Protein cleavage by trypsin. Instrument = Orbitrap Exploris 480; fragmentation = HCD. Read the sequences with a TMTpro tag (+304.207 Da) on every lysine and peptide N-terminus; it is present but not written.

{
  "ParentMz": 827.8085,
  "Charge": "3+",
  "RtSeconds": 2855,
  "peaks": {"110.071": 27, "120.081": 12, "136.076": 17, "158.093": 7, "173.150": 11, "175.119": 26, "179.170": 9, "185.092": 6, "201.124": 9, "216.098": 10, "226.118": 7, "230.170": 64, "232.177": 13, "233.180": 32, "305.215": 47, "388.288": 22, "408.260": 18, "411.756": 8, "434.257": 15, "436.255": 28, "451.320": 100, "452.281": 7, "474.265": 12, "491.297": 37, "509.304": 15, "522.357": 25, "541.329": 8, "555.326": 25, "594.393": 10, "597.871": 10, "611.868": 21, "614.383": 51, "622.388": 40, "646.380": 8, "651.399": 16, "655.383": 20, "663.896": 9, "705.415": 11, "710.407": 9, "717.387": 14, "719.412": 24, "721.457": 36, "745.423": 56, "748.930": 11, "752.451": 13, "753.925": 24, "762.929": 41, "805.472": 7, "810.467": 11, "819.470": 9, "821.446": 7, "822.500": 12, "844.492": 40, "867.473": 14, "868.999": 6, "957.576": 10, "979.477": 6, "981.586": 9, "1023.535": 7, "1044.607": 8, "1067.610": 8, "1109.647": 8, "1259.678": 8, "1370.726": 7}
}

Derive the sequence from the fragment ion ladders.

Precursor record: m/z 827.8085 | charge 3+ | neutral mass 2480.404 Da.

Here is the y series, read from the C-terminus and starting from water plus a proton (19.018):
y1 451.320: +432.302 = K(+304.21)
y2 614.383: +163.063 = Y
y3 745.423: +131.040 = M
y4 844.492: +99.069 = V
y5 957.576: +113.084 = L/I
y6 1044.607: +87.031 = S
Last y ion to MH+: 1436.80 = a gap, left open

b ladder (N-terminus first), start = proton (1.007):
b1 434.257: +433.250 = E with the terminal +304.21
b3 981.586: +547.329 = possibly D + K(+304.21)
b4 1109.647: +128.061 = Q

The complement of y 1044.607 lies 328.16 from b 1109.647: a gap, left open

Combined: E[547.329 Da]Q[328.16 Da]SLVMYK. These steps give only the mass of each gap. Each L may be isoleucine.

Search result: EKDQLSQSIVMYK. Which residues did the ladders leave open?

K[TMTpro]D accounts for the 547.329 gap (calc. 547.329).
LSQ accounts for the 328.16 gap (calc. 328.175).
The peptide's calculated mass is 2480.413 Da.

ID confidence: 99%
Identified fragments: 136.076: Y immonium, 201.124: int. LS, 216.098: int. SQ, 305.215: intact tag, 434.257: b1, 451.320: y1, 491.297: b3++, 555.326: b4++, 611.868: b5++, 614.383: y2, 646.380: b6-H2O++, 655.383: b6++, 710.407: b7-H2O++, 719.412: b7++, 745.423: y3, 753.925: b8-H2O++, 762.929: b8++, 810.467: b9-H2O++, 819.470: b9++, 844.492: y4, 868.999: b10++, 957.576: y5, 981.586: b3, 1044.607: y6, 1109.647: b4